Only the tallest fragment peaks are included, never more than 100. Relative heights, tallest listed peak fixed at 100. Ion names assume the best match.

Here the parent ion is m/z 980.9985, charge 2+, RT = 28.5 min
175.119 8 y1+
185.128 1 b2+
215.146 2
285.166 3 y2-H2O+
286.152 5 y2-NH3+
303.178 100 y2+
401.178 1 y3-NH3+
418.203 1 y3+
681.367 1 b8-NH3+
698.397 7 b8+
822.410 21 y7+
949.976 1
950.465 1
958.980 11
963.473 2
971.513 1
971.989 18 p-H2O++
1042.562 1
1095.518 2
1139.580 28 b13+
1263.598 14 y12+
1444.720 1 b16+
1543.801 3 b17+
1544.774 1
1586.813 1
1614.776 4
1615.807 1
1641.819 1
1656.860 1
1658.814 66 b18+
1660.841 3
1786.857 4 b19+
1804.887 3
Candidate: IAAGGTARPAGTDTFGVDQR - 0.90
Mods: none
Molecular formula: C82H133N27O29
Error: +3.2 ppm
Share of listed intensity explained: 88%
Backbone bonds with an ion: 7 of 19
Protein's organism: Frankia alni

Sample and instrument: Sample from Frankia alni ACN14a. Experimental condition: strain: ACN14a. The protein sample was treated with trypsin for digestion. The mass spectrometer used for acquisition was Q Exactive.